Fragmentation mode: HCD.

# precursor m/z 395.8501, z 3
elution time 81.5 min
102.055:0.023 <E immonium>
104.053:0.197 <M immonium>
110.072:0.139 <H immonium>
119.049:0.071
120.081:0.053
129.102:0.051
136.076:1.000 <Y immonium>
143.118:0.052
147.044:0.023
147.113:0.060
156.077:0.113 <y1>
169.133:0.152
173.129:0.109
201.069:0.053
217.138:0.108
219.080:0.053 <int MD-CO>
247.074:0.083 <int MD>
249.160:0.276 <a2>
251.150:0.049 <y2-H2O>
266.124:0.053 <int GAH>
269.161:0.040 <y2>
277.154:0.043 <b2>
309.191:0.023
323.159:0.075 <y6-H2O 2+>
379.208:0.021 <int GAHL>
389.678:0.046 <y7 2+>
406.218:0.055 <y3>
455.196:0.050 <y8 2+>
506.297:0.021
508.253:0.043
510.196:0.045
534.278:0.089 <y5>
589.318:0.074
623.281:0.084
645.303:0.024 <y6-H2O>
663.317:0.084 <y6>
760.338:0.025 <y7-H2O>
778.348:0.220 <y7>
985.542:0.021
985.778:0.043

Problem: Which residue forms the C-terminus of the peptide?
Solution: Histidine, i.e. H.

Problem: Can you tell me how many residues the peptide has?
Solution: 10 residues.

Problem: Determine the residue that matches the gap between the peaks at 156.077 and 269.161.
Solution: Peak-to-peak difference 113.084; matches leucine or isoleucine (L/I), residue mass 113.084.

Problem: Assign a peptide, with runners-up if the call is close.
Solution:
1) YLMDEGAHLH (almost certain)